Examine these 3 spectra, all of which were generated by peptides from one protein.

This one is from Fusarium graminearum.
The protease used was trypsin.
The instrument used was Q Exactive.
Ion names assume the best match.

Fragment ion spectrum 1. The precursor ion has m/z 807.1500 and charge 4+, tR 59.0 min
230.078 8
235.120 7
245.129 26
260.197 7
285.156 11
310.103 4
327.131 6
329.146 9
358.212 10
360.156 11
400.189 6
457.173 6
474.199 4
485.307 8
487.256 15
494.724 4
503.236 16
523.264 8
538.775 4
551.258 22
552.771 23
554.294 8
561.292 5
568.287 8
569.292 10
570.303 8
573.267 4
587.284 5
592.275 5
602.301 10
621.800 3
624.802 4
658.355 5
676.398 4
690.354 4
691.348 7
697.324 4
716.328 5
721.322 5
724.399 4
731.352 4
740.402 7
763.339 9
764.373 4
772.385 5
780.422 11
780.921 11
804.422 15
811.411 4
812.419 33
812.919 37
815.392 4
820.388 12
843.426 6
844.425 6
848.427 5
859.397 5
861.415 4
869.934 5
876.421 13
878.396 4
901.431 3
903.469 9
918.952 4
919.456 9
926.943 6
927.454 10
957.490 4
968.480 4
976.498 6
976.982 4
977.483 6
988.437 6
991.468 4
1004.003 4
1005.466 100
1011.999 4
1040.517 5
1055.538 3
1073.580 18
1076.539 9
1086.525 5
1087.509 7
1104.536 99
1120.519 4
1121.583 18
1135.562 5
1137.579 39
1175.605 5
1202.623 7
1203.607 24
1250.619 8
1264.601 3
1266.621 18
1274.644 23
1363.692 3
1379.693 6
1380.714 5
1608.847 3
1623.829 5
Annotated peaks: 260.197 is y2 +LK, 570.303 is y4 +YM[Oxidation], 740.402 is y6 +AV, 903.469 is y7 +Y, 1040.517 is y8 +H, 1137.579 is y9 +P, 569.292 is y9^2+, 1266.621 is y10 +E, 1379.693 is y11 +I, 690.354 is y11^2+, 1623.829 is y13 +PF, 812.419 is y13^2+, 869.934 is y14^2+ +D, 926.943 is y15^2+ +N, 976.498 is y16^2+ +V, 1011.999 is y17^2+ +A, 1175.605 is y20^2+ +EVV, 285.156 is b3 +NAV, 551.258 is b5 +EH, 763.339 is b7 +PD, 876.421 is b8 +I, 1005.466 is b9 +E, 503.236 is b9^2+, 1104.536 is b10 +V, 552.771 is b10^2+, 1203.607 is b11 +V, 602.301 is b11^2+, 1274.644 is b12 +A, 1073.580 is y9-CH4SO, 1202.623 is y10-CH4SO, 624.802 is y10-H2O^2+, 658.355 is y11-CH4SO^2+, 780.422 is y13-CH4SO^2+, 861.415 is y14-NH3^2+, 859.397 is b8-NH3, 988.437 is b9-NH3, 494.724 is b9-NH3^2+, 1086.525 is b10-H2O, 1087.509 is b10-NH3, 523.264 is a5, 848.427 is a8, 1076.539 is a10, 230.078 is ND internal, 235.120 is HP internal, 245.129 is PF internal, 327.131 is NDP internal, 329.146 is VND internal, 358.212 is PFI internal, 360.156 is DPF internal, 474.199 is NDPF internal, 487.256 is PFIE internal, 568.287 is PHYAV internal, 731.352 is PHYAVY internal, 780.921 is y13-CH4SO^2+ isotope, 812.919 is y13^2+ isotope
Rank 1: NAVEHPDIEVVAVNDPFIEPHYAVYM[Oxidation]LK (99%)

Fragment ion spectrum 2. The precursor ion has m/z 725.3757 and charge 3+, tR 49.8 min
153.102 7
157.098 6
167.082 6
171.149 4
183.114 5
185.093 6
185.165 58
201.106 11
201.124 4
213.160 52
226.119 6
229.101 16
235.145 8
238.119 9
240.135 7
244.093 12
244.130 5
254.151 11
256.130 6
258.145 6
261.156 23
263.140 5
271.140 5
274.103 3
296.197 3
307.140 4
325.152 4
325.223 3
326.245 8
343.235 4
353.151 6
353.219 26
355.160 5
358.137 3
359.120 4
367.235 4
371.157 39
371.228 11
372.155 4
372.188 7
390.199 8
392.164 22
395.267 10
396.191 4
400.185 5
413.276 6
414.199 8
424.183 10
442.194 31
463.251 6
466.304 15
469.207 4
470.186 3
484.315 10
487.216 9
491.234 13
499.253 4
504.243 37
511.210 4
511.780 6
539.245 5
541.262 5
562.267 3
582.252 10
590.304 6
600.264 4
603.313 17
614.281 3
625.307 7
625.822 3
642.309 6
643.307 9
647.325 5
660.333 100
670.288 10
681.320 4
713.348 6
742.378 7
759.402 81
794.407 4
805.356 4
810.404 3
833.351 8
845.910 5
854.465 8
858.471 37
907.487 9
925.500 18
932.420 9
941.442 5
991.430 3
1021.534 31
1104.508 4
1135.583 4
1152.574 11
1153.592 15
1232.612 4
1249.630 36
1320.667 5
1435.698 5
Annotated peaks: 261.156 is y2 +NK, 390.199 is y3 +E, 504.243 is y4 +N, 603.313 is y5 +V, 660.333 is y6 +G, 759.402 is y7 +V, 858.471 is y8 +V, 1021.534 is y9 +Y, 1152.574 is y10 +M, 1249.630 is y11 +P, 1320.667 is y12 +A, 1435.698 is y13 +D, 845.910 is y16^2+ +PSA, 213.160 is b2 +VI, 326.245 is b3 +I, 413.276 is b4 +S, 484.315 is b5 +A, 854.465 is b9, 925.500 is b10 +A, 1153.592 is b12 +PM, 244.130 is y2-NH3, 372.188 is y3-H2O, 487.216 is y4-NH3, 643.307 is y6-NH3, 742.378 is y7-NH3, 1232.612 is y11-NH3, 395.267 is b4-H2O, 466.304 is b5-H2O, 907.487 is b10-H2O, 1135.583 is b12-H2O, 185.165 is a2, 157.098 is VG internal, 167.082 is PS-H2O internal, 183.114 is IS-H2O internal, 185.093 is PS internal, 201.106 is PM-CO internal, 201.124 is IS internal, 229.101 is PM internal, 235.145 is YV-CO internal, 238.119 is SAP-H2O internal, 244.093 is NE internal, 256.130 is SAP internal, 263.140 is YV internal, 271.140 is GVN internal, 274.103 is SAD internal, 355.160 is ADAP internal, 358.137 is NEN internal, 371.157 is PSAD internal, 392.164 is PMY internal, 400.185 is GVNE internal, 442.194 is PSADA internal, 491.234 is PMYV internal, 539.245 is PSADAP internal, 590.304 is PMYVV internal, 647.325 is PMYVVG internal
Rank 1: VIISAPSADAPMYVVGVNENK (99%)

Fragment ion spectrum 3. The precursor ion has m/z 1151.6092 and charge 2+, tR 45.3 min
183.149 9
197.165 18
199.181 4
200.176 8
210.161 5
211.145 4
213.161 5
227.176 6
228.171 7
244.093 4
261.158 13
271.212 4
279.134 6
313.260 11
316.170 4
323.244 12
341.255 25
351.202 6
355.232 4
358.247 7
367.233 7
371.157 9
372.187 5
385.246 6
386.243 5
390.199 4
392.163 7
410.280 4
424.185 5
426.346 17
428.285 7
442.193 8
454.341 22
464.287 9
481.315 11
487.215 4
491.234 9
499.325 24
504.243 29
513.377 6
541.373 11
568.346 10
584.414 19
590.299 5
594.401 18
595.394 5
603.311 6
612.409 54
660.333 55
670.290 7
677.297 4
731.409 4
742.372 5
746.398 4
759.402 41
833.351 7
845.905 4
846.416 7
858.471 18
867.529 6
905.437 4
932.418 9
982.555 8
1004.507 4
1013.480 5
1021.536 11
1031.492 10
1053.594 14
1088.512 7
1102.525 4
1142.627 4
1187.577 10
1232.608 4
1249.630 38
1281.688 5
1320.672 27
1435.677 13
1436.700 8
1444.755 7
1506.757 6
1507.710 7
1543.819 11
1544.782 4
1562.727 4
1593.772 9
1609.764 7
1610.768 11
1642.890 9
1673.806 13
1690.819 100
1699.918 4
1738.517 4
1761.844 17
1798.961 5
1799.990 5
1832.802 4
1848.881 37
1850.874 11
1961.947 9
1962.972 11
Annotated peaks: 261.158 is y2 +NK, 390.199 is y3 +E, 504.243 is y4 +N, 603.311 is y5 +V, 660.333 is y6 +G, 759.402 is y7 +V, 858.471 is y8 +V, 1021.536 is y9 +Y, 1249.630 is y11 +PM, 1320.672 is y12 +A, 1435.677 is y13 +D, 1593.772 is y15 +SA, 1690.819 is y16 +P, 845.905 is y16^2+, 1761.844 is y17 +A, 1848.881 is y18 +S, 1961.947 is y19 +I, 228.171 is b2 +KV, 341.255 is b3 +I, 454.341 is b4 +I, 541.373 is b5 +S, 612.409 is b6 +A, 867.529 is b9 +PSA, 982.555 is b10 +D, 1053.594 is b11 +A, 1281.688 is b13 +PM, 1444.755 is b14 +Y, 1543.819 is b15 +V, 1642.890 is b16 +V, 1699.918 is b17 +G, 1798.961 is b18 +V, 372.187 is y3-H2O, 487.215 is y4-NH3, 742.372 is y7-NH3, 1004.507 is y9-NH3, 1232.608 is y11-NH3, 1673.806 is y16-NH3, 210.161 is b2-H2O, 211.145 is b2-NH3, 323.244 is b3-H2O, 594.401 is b6-H2O, 200.176 is a2, 313.260 is a3, 426.346 is a4, 513.377 is a5, 584.414 is a6, 199.181 is II-CO internal, 213.161 is VI internal, 227.176 is II internal, 244.093 is NE internal, 355.232 is VVGV internal, 371.157 is PSAD internal, 385.246 is IISA internal, 392.163 is PMY internal, 442.193 is PSADA internal, 491.234 is PMYV internal, 590.299 is PMYVV internal
Rank 1: KVIISAPSADAPMYVVGVNENK (99%)

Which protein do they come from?
Glyceraldehyde-3-phosphate dehydrogenase (FUG_LOCUS356247, A0A2H3FL45, Gibberella zeae).

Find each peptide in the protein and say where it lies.
NAVEHPDIEVVAVNDPFIEPHYAVYMLK (21-48), KVIISAPSADAPMYVVGVNENK (118-139), VIISAPSADAPMYVVGVNENK (119-139).

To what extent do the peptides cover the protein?
They cover 15% of the protein, 50 of its 338 residues.